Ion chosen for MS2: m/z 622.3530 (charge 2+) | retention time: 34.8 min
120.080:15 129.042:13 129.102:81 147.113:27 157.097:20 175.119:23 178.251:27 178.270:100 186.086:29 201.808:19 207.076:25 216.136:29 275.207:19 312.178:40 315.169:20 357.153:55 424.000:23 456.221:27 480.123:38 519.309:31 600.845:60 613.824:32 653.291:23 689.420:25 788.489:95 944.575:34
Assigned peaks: y1 +K 147.113, y2 +K 275.207, y6 689.420, y7 +V 788.489, y9 +GV 944.575, b2 +[+43.0058]-AA 186.086, b4 +NG 357.153, b5 +V 456.221, y1-H2O 129.102
ID: [+43.0058]-AANGVVLATEKK 85%
Calculated monoisotopic mass: 1242.6932 Da | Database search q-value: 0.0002 | Protein's organism: Mus musculus | Stretches of unproven order: A1-A2, L7-E10

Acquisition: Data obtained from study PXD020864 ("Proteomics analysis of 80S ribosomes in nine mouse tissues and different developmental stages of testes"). organism=Mus musculus. Sample conditions: material: brain; time: adult; extract: 80S ribosome (monosome) proteins. The protease used was trypsin. Fragment spectra were generated by HCD and measured on Orbitrap Fusion Lumos.